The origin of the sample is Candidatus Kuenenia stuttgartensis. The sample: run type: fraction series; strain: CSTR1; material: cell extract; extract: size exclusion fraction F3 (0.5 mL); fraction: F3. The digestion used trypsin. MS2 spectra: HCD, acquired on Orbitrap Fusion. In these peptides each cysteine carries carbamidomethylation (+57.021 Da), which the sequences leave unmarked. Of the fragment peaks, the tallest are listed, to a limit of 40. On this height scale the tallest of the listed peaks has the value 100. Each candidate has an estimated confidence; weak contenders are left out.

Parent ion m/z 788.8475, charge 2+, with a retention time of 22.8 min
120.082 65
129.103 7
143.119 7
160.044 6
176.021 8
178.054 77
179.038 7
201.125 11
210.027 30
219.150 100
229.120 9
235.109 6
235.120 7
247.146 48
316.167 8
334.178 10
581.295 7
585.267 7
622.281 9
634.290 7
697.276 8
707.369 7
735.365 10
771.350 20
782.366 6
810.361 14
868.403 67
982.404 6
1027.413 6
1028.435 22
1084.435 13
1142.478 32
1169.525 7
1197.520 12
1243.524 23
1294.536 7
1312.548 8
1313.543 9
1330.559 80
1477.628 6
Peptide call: VFSTNCPHLGCGID
ID confidence: high, 99%
Bonds covered: 8 of 13 | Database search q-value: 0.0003 | Specificity: one end was not made by the enzyme | Order taken from the database: L9-D14
Peak labels: immonium F (120.082) | a2 (219.150) | y2-H2O (229.120) | int FS (235.109) | int PH (235.120) | b2 (247.146) | b3-H2O (316.167) | b3 (334.178) | int PHLGCG (622.281) | y6 (634.290) | y7 (771.350) | y8 (868.403) | y9 (1028.435) | y10 (1142.478) | y11 (1243.524) | b12-NH3 (1313.543) | y13 (1477.628)